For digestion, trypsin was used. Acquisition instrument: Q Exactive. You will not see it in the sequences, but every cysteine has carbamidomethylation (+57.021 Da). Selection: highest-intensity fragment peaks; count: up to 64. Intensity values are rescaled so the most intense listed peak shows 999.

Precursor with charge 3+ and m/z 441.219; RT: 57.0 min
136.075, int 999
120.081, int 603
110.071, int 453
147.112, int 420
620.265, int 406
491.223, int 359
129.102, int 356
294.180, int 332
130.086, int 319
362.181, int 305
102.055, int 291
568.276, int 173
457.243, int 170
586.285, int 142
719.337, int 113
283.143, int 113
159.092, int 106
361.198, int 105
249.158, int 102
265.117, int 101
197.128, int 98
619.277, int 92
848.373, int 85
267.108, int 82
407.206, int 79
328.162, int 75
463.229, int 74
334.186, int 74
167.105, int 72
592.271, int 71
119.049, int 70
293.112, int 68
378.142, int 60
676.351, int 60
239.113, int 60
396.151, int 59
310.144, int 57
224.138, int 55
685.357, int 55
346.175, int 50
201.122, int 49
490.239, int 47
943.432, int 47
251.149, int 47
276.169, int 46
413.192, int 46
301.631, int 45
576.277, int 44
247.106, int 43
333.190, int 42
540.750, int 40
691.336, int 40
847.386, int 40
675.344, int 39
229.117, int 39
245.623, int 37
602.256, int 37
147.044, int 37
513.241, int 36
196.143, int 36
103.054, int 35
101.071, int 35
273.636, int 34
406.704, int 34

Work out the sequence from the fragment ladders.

The uncharged mass of the precursor at m/z 441.219 (3+) is 1320.635 Da.

The y ions, taken from the C-terminus, build up from water plus a proton (19.018):
y1 147.112: +128.094 = K
y2 294.180: +147.068 = F
y3 457.243: +163.063 = Y
y4 586.285: +129.042 = E
y5 685.357: +99.072 = V
y7 943.432: +258.075 = tentatively E + E
Spacing between the final y ion and MH+: 378.21 = a gap, not read here

The steps fix [gap 378.21][gap 258.075]VEYFK, where a mass stands for residues that they leave open.

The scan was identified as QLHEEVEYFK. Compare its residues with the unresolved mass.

The gap of 378.21 is QLH, calculated 378.202.
The gap of 258.075 is EE, calculated 258.085.
Peptide mass: 1320.635 Da (calculated).

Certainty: 99%
Identified fragments:
147.112  y1
294.180  y2
457.243  y3
586.285  y4
685.357  y5
943.432  y7
540.750  y8++
129.102  y1-H2O
130.086  y1-NH3
276.169  y2-H2O
568.276  y4-H2O
224.138  b2-H2O
361.198  b3-H2O
362.181  b3-NH3
490.239  b4-H2O
491.223  b4-NH3
245.623  b4-H2O++
619.277  b5-H2O
620.265  b5-NH3
310.144  b5-H2O++
719.337  b6-NH3
847.386  b7-H2O
848.373  b7-NH3
101.071  a1
201.122  EV-CO internal
229.117  EV internal
239.113  HE-CO internal
251.149  LH internal
265.117  EY-CO internal
267.108  HE internal
293.112  EY internal
378.142  HEE-H2O internal
396.151  HEE internal
102.055  E immonium
110.071  H immonium
120.081  F immonium
136.075  Y immonium